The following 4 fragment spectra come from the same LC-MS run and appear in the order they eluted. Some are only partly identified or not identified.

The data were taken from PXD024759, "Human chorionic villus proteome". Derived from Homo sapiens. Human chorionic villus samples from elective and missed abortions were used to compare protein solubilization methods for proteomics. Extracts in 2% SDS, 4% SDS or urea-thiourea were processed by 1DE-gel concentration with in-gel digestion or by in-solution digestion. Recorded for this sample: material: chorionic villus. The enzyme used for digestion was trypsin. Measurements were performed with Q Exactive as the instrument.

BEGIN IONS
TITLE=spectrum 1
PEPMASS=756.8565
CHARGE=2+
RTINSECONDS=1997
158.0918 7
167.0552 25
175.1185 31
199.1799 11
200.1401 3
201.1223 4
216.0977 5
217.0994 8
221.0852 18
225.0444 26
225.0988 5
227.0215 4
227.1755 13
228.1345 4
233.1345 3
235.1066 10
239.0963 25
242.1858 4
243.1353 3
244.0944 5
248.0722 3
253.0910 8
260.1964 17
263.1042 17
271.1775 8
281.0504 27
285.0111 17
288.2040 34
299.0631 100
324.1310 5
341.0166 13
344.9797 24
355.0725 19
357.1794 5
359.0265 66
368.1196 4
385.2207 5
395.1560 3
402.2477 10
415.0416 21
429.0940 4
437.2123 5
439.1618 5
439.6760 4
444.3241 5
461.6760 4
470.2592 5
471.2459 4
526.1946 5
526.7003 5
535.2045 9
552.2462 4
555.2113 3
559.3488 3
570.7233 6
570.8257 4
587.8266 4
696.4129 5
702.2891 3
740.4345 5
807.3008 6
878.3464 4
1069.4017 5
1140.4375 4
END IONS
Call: FDTNSHN(deam)HDALLK
Confidence: leaning, 65%
Other candidates: FDTN(deam)SHNHDALLK [doubtful, 10%]; something unlisted [doubtful, 25%]
Same sequence; the site is what is uncertain.
Fragment assignments, taking the likeliest candidate: {"235.11": "a2", "242.19": "y2-H2O", "260.20": "y2", "263.10": "b2", "444.32": "y4", "526.19": "b9-H2O++", "526.70": "b9-H2O++ 13C", "535.20": "b9++", "559.35": "y5", "570.72": "b10++", "696.41": "y6", "702.29": "b6", "1069.40": "b9", "1140.44": "b10"}

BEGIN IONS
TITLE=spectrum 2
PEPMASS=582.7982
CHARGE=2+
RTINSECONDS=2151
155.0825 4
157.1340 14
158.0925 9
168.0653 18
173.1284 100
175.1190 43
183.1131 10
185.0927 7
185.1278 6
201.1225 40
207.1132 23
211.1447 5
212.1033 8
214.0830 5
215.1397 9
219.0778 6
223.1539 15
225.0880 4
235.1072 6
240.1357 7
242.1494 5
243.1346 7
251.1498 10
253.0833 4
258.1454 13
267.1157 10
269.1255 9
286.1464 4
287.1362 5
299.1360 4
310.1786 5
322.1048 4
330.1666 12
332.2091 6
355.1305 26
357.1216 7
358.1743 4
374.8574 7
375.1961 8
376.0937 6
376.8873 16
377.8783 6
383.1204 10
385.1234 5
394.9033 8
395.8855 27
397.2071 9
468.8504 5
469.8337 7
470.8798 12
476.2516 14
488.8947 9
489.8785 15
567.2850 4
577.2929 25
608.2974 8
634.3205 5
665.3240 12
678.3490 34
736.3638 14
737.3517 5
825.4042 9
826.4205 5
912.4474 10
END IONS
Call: SIEVAGPNSYK
Confidence: confident, 99%
Other candidates: n/a
Formula: C51H81N13O18
Fragment assignments: {"173.13": "a2", "183.11": "b2-H2O", "201.12": "b2", "269.13": "internal GPN", "299.14": "internal PNS", "310.18": "y2", "330.17": "b3", "397.21": "y3", "608.30": "y5", "665.32": "y6", "736.36": "y7"}

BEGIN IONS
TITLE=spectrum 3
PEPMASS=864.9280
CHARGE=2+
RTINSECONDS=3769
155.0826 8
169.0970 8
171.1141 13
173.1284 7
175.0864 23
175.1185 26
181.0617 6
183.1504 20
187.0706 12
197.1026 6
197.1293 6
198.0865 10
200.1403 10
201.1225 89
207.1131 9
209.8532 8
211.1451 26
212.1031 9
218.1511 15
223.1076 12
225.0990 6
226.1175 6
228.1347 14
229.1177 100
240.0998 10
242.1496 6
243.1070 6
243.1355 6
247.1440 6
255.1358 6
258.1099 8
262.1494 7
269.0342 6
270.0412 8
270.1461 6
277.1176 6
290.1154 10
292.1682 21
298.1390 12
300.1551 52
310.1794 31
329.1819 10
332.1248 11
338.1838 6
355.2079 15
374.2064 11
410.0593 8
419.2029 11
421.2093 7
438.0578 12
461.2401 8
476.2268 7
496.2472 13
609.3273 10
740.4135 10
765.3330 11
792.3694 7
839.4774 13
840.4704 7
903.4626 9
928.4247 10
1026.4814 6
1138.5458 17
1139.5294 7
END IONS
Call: DLAYKPLYSW(ox)EEAK
Confidence: doubtful, 35%
Other candidates: something unlisted [leaning, 65%]
Fragment assignments: {"200.14": "y2-H2O", "201.12": "a2", "218.15": "y2", "229.12": "b2", "300.16": "b3", "329.18": "y3-H2O", "374.21": "internal PLY", "461.24": "internal PLYS", "476.23": "y4", "765.33": "y6", "1138.55": "y9"}

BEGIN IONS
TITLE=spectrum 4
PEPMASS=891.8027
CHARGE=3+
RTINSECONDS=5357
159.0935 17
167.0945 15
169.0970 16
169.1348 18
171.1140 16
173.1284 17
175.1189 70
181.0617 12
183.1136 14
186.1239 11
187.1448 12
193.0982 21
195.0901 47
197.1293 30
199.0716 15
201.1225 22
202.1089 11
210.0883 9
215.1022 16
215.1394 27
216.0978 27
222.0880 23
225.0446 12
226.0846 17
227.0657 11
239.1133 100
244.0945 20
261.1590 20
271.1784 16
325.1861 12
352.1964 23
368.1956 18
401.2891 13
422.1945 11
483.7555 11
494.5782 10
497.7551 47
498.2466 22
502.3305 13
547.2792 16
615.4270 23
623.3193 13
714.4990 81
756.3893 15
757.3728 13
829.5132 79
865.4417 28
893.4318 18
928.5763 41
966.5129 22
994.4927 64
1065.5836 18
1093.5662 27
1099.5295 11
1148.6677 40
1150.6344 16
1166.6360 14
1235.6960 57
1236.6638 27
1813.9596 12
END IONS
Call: THLDRLEEVTNESGYVDVLTLLR picked at isotope +1
Confidence: confident, 99%
Other candidates: n/a
Formula: C116H190N32O40
Fragment assignments: {"173.13": "internal VT-CO", "175.12": "y1", "183.11": "internal VT-H2O", "187.14": "internal LT-CO", "197.13": "internal LT-H2O", "201.12": "internal VT", "215.10": "internal VD", "215.14": "internal LT", "216.10": "internal TN", "239.11": "b2", "244.09": "internal NE", "271.18": "y2-NH3", "352.20": "b3", "401.29": "y3", "497.76": "b8++", "502.33": "y4", "547.28": "b9++", "615.43": "y5", "623.32": "b5", "714.50": "y6", "829.51": "y7", "865.44": "b7", "928.58": "y8", "994.49": "b8", "1093.57": "b9", "1148.67": "y10", "1235.70": "y11"}